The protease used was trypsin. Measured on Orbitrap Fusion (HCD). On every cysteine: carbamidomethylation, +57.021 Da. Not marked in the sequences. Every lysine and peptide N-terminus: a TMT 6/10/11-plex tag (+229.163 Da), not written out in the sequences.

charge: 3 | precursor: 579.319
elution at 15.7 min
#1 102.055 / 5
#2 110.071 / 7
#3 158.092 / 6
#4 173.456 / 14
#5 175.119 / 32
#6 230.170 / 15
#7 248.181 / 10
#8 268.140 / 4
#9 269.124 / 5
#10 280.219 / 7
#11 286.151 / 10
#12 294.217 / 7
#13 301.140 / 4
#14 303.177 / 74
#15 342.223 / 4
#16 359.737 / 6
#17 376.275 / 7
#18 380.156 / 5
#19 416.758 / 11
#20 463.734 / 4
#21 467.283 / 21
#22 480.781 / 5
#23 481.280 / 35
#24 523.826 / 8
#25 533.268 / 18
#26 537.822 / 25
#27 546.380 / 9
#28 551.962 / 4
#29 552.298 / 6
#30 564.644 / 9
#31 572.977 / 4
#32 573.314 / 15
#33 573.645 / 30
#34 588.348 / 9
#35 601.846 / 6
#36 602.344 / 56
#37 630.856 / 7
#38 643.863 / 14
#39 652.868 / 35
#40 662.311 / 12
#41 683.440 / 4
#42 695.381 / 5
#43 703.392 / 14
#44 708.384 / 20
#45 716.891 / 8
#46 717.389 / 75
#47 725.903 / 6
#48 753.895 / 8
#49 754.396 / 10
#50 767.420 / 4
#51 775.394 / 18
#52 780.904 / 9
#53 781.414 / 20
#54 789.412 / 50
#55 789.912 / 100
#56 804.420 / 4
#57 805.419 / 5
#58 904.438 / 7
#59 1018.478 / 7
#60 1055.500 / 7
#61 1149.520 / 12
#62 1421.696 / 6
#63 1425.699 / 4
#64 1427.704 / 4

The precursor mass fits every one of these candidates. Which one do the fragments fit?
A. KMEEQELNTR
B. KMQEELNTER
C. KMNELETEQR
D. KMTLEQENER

Choice C, KMNELETEQR.

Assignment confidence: firm, 99%
Assignments: Imm-E = 102.055, y1-NH3 = 158.092, y1 = 175.119, intact tag = 230.170, y2-NH3 = 286.151, b1++ = 294.217, y2 = 303.177, b2++ = 359.737, b3++ = 416.758, b4++ = 481.280, y4 = 533.268, b5++ = 537.822, prec-H2O+++ = 573.314, prec-NH3+++ = 573.645, b6++ = 602.344, b7-H2O++ = 643.863, b7++ = 652.868, y5 = 662.311, b8-H2O++ = 708.384, b8++ = 717.389, y6 = 775.394, b9++ = 781.414, y7 = 904.438, y8 = 1018.478, y9 = 1149.520